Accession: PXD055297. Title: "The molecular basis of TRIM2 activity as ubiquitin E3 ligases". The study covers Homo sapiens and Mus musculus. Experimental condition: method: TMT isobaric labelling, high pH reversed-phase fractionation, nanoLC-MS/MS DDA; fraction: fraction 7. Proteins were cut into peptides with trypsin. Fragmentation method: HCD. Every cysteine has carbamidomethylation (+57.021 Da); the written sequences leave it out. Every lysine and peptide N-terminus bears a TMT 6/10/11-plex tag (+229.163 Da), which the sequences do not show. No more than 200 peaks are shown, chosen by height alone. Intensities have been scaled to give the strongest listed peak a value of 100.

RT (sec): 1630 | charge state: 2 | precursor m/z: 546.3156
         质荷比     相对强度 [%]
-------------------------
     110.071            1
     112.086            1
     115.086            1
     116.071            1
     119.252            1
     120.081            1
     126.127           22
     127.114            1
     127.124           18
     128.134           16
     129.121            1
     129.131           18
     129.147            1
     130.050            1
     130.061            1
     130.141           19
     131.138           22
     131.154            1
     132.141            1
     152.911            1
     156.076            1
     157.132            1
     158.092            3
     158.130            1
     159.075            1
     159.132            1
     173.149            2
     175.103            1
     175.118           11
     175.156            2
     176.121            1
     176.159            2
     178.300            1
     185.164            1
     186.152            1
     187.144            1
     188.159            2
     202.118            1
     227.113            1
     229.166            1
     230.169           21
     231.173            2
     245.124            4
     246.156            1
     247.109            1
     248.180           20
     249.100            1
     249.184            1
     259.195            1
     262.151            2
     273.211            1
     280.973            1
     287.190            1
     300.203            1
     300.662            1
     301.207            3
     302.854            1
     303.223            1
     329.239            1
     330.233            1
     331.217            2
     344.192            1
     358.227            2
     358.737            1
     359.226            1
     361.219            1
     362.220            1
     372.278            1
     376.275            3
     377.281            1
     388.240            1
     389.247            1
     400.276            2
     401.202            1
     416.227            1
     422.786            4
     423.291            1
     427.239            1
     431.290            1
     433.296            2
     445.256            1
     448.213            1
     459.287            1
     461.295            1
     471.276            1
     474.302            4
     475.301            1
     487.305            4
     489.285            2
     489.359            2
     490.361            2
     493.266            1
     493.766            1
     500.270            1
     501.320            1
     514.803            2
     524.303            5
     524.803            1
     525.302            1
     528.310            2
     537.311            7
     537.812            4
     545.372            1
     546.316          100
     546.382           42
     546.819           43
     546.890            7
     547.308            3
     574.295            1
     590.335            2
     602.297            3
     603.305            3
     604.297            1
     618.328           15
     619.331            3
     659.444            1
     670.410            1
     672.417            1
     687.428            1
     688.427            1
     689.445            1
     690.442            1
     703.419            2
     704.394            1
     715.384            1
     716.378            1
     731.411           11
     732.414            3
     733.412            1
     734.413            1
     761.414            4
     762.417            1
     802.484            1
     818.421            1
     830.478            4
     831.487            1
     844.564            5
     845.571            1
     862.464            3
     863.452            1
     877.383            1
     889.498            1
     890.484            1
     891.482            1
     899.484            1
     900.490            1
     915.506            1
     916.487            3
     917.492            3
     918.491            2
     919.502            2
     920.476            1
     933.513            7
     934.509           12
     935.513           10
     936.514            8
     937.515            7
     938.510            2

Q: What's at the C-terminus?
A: R, that is, arginine.

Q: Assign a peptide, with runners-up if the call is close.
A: TGTELVSR
Est. probability: 99%

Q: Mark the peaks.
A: precursor++ at 546.316; precursor++ 13C at 546.819; reporter at 126.127; reporter at 131.138; whole tag at 230.169; reporter at 130.141; reporter at 129.131; reporter at 127.124; reporter at 128.134; b4 at 618.328; b5 at 731.411; y1 at 175.118; precursor-H2O++ at 537.311; y4 at 474.302; precursor-H2O++ 13C at 537.812; y2-NH3 at 245.124; b6 at 830.478; y7 at 761.414; b5 13C at 732.414; b4 13C at 619.331; y1-NH3 at 158.092; b1 at 331.217; y2 at 262.151; a4 at 590.335; b3 at 489.285; whole tag 13C at 231.173; a5 at 703.419; b6 13C at 831.487; y7 13C at 762.417; a1 at 303.223; y3-NH3 at 344.192; y3 at 361.219; y6 at 704.394; reporter 13C at 132.141; b5 13C2 at 733.412; imm. R-NH3 at 112.086; a6 at 802.484; b3-H2O at 471.276; y1 13C at 176.121; b2 at 388.240; b5 13C3 at 734.413; y3 13C at 362.220; internal GTEL at 401.202; a3 at 461.295

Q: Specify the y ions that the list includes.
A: y1, y2, y3, y4, y6 and y7.

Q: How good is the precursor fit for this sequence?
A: The error is -1.7 ppm, given a calculated m/z of 546.3165.

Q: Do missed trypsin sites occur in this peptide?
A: None present.

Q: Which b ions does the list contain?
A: b1, b2, b3, b4, b5 and b6.